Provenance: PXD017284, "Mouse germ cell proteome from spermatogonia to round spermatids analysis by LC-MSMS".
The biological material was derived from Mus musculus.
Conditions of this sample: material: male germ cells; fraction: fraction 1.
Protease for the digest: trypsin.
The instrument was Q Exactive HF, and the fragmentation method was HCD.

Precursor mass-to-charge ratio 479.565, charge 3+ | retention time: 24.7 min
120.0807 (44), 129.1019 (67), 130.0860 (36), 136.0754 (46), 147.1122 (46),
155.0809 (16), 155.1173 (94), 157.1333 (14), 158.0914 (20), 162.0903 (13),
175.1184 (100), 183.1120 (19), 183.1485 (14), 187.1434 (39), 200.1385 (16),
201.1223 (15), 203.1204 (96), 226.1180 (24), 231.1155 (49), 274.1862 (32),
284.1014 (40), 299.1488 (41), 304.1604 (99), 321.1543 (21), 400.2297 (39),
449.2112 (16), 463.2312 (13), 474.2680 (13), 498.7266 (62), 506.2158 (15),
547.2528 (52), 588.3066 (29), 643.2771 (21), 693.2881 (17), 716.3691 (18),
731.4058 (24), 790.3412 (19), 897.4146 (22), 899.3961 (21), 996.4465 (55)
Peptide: VMLPPGAQHSDER - 0.90
Modified residues: none; Formula: C60H97N19O20S; Intensity explained: 44%; Protein match: Afadin (Afdn, Q9QZQ1); Protein positions: 300-312
Explained peaks:
  155.08 internal PG
  158.09 y1-NH3
  175.12 y1
  203.12 a2
  226.12 internal PGA
  231.12 b2
  304.16 y2
  498.73 y9++
  506.22 y4
  547.25 y10++
  643.28 y5
  899.40 y8
  996.45 y9